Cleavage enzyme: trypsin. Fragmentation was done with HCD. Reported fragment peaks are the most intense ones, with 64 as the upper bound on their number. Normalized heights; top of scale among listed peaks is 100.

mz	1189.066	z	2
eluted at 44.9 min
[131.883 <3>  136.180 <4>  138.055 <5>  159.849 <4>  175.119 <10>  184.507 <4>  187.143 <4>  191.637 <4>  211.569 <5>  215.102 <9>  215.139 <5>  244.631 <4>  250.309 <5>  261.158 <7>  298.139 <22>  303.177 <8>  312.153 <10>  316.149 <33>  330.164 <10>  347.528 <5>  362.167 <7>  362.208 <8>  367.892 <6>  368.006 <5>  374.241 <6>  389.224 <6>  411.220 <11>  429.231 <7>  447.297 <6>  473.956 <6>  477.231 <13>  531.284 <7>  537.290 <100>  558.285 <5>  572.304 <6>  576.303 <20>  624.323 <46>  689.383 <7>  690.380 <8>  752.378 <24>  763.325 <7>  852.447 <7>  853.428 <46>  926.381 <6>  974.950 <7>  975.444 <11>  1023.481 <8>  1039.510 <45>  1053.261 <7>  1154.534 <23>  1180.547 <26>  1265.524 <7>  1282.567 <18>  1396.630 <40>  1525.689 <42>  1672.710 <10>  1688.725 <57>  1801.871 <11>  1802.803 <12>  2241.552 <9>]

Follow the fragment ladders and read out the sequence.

A neutral mass of 2376.117 Da follows from the precursor at m/z 1189.066 with charge 2+.

y series, C-terminal end first, starting from the mass of water plus a proton (19.018):
y1 175.119: +156.101 = R
y2 303.177: +128.058 = Q
y4 537.290: +234.113 = a gap that fits A + Y, or F + S, or H + P (order open)
y5 624.323: +87.033 = S
y6 752.378: +128.055 = Q
y7 853.428: +101.050 = T
y8 1039.510: +186.082 = W
y9 1154.534: +115.024 = D
y11 1396.630: +242.096 = a gap that fits N + Q (order open)
y12 1525.689: +129.059 = E
Step from the last y ion to MH+: 851.44 = an unresolved gap

Series: b; read from: N-terminus; start: a proton (1.007):
b2 215.102: +214.095 = a gap that fits D + V (order open)
b3 316.149: +101.047 = T
b4 429.231: +113.082 = L/I
b5 576.303: +147.072 = F
b6 689.383: +113.080 = L/I
b7 852.447: +163.064 = Y

Partial sequence: [214.095]TLFLYE[242.096]DWTQS[234.113]QR. Each L may be isoleucine.

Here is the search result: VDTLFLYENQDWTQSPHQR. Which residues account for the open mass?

214.095: VD, 214.095 by calculation
242.096: NQ, 242.102 by calculation
234.113: PH, 234.112 by calculation
Calculated mass 2376.113 Da; observed 2376.117 Da.

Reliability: secure
Ions assigned:
175.119 → y1
187.143 → internal-TL-CO
215.102 → b2
215.139 → internal-TL
261.158 → internal-LF
298.139 → b3-H2O
303.177 → y2
312.153 → internal-DTL-H2O
316.149 → b3
330.164 → internal-DTL
362.208 → internal-TLF
374.241 → internal-LFL
411.220 → b4-H2O
429.231 → b4
477.231 → internal-DTLF
537.290 → y4
558.285 → b5-H2O
576.303 → b5
624.323 → y5
689.383 → b6
752.378 → y6
852.447 → b7
853.428 → y7
974.950 → y15++
975.444 → y15++ isotope
1039.510 → y8
1154.534 → y9
1180.547 → prec-NH3++
1396.630 → y11
1525.689 → y12
1688.725 → y13